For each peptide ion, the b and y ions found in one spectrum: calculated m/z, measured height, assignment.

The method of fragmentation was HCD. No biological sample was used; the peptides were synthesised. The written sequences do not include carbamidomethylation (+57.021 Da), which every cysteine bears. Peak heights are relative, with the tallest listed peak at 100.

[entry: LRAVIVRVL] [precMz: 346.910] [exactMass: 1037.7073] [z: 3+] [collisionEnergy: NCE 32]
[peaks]
132.102:2.00 [y1]
231.170:4.00 [y2]
270.192:23.00 [b2]
300.216:2.00 [y5 2+]
341.230:34.01 [b3]
387.271:26.00 [y3]
404.779:4.00 [b7 2+]
440.298:60.01 [b4]
463.319:2.00 [y8 2+]
486.340:100.00 [y4]
553.382:9.00 [b5]
599.424:28.00 [y5]

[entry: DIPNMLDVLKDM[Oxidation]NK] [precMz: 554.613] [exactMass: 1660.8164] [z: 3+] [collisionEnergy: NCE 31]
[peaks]
147.113:7.37 [y1]
229.118:18.95 [b2]
261.156:3.16 [y2]
326.160:2.11 [y5 2+]
382.702:1.05 [y6 2+]
408.191:8.42 [y3]
432.236:9.47 [y7 2+]
489.750:2.11 [y8 2+]
523.218:13.68 [y4]
546.292:11.58 [y9 2+]
571.254:22.10 [b5]
611.812:18.95 [y10 2+]
651.313:19.99 [y5]
668.834:35.79 [y11 2+]
717.360:100.00 [y12 2+]
764.397:15.79 [y6]
863.466:7.37 [y7]
978.492:22.10 [y8]
1091.577:12.63 [y9]
1222.617:7.37 [y10]

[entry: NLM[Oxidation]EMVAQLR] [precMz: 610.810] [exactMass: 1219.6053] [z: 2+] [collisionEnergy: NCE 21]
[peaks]
175.119:14.00 [y1]
228.134:50.00 [b2]
288.203:23.00 [y2]
375.170:34.01 [b3]
416.262:28.00 [y3]
487.299:77.98 [y4]
497.246:81.01 [y8 2+]
504.212:24.00 [b4]
553.788:33.01 [y9 2+]
586.367:50.00 [y5]
635.253:23.00 [b5]
717.408:37.01 [y6]
734.321:30.00 [b6]
805.358:12.00 [b7]
846.450:68.02 [y7]
933.417:7.00 [b8]
993.486:100.00 [y8]
1046.501:7.00 [b9]

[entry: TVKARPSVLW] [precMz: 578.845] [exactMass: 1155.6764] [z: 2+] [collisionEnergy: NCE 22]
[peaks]
201.123:20.00 [b2]
205.097:30.00 [y1]
318.181:18.99 [y2]
400.255:3.00 [b4]
420.259:11.00 [b8 2+]
476.801:100.00 [b9 2+]
478.787:93.02 [y8 2+]
528.322:7.00 [y9 2+]
556.357:12.00 [b5]
601.334:13.00 [y5]
757.436:5.00 [y6]
828.473:29.00 [y7]
839.510:27.00 [b8]
952.594:40.99 [b9]
956.568:48.00 [y8]

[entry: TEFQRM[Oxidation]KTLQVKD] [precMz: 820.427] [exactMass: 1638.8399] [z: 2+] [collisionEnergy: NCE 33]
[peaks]
231.098:58.98 [b2]
262.140:100.00 [y2]
361.208:32.01 [y3]
378.166:14.00 [b3]
489.267:18.99 [y4]
519.755:8.00 [b8 2+]
602.351:24.00 [y5]
640.327:30.00 [b10 2+]
662.326:17.00 [b5]
689.861:33.01 [b11 2+]
703.398:11.00 [y6]
705.382:18.99 [y11 2+]
753.909:72.02 [b12 2+]
937.456:13.00 [b7]
1151.588:20.00 [b9]
1279.646:26.00 [b10]
1378.715:24.00 [b11]

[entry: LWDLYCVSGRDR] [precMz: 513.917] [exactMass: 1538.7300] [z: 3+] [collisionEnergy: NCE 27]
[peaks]
175.119:3.00 [y1]
300.171:7.00 [b2]
415.198:3.00 [b3]
425.203:2.00 [y7 2+]
506.735:9.00 [y8 2+]
563.277:16.00 [y9 2+]
620.791:100.00 [y10 2+]
713.830:35.01 [y11 2+]